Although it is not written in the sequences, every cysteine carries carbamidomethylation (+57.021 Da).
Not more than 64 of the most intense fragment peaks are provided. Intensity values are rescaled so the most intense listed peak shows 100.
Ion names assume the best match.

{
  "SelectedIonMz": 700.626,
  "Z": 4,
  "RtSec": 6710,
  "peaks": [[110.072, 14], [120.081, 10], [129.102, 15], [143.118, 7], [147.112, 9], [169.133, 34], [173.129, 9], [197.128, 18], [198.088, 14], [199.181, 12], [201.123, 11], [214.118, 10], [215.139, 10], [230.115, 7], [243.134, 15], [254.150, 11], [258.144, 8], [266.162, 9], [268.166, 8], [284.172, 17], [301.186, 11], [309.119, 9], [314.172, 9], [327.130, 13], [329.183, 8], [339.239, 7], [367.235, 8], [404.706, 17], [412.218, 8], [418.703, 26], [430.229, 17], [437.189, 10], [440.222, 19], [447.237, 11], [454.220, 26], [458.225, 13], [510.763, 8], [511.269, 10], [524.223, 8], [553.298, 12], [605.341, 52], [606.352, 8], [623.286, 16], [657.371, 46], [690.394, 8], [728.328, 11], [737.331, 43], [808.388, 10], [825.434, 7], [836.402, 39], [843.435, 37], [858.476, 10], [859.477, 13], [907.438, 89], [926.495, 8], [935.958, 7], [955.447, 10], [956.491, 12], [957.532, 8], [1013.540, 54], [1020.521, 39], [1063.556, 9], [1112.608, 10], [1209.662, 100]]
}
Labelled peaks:
110.07: immonium H
129.10: y1-H2O
147.11: y1
169.13: int(PV-CO)
197.13: int(PV)
214.12: int(VGG)
215.14: int(IE-CO)
243.13: int(IE)
254.15: int(PVG)
258.14: int(SGL)
266.16: y2-H2O
268.17: int(GLP)
284.17: y2
314.17: int(IEA)
329.18: int(ASGL)
367.24: int(GLPV)
418.70: b9++
437.19: b4
447.24: y3
454.22: b10++
510.76: b11++
511.27: int(PLYH)
524.22: b5
553.30: int(PVGLGE)
605.34: y11++
623.29: b6
657.37: y5
737.33: b8
836.40: b9
843.44: y7
907.44: b10
1013.54: y9
1020.52: b11
1063.56: b23-NH3++
1112.61: y10
1209.66: y11
Likeliest peptide: NAHNSVGGVALIEASGLPVGLGEPLYHK
Estimated confidence: firm, 99%
Molecular formula: C125H199N35O38
Share of listed intensity explained: 74%
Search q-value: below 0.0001
Protein: Chorismate synthase (aroC, A0AAI8MKS7)
Organism: Helicobacter cinaedi
Observed mass: 2798.475 Da
Order taken from the database: N1-N4, I12-L17, G20-L21, G22-E23, P24-L25

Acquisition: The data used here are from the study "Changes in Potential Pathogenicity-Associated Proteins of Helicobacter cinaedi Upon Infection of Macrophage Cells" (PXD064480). Sample species: Helicobacter cinaedi CCUG 18818 = ATCC BAA-847. Sample conditions: strain: ATCC BAA-847. Enzyme used for proteolysis: trypsin. Source instrument: Q Exactive HF.